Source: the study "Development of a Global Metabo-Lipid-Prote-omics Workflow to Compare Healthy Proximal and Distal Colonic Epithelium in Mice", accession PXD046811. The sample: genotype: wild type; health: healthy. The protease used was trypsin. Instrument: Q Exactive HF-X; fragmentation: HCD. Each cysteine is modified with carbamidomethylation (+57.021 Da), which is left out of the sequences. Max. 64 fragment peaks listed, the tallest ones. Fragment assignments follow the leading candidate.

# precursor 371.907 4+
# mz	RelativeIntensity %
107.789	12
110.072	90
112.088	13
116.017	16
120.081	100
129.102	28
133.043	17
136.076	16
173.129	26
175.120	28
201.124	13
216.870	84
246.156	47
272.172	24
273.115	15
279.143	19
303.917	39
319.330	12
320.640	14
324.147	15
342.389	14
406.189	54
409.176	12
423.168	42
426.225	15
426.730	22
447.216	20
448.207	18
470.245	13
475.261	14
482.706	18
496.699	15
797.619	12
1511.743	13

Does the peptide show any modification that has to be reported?
None to report.

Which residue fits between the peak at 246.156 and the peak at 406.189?
The interval measures 160.033 and matches cysteine (C) with carbamidomethylation, residue mass 160.031.

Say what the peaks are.
y1 at 175.120, y2 at 246.156, y3 at 406.189, b2 at 324.147, b6(2+) at 423.168, b7(2+) at 496.699, Imm-H at 110.072, Imm-R-NH3 at 112.088, Imm-F at 120.081, Imm-C(cam) at 133.043

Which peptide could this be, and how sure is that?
{"HWHHSCFSCAR": "high, 99%"}

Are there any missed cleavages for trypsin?
Count: 0.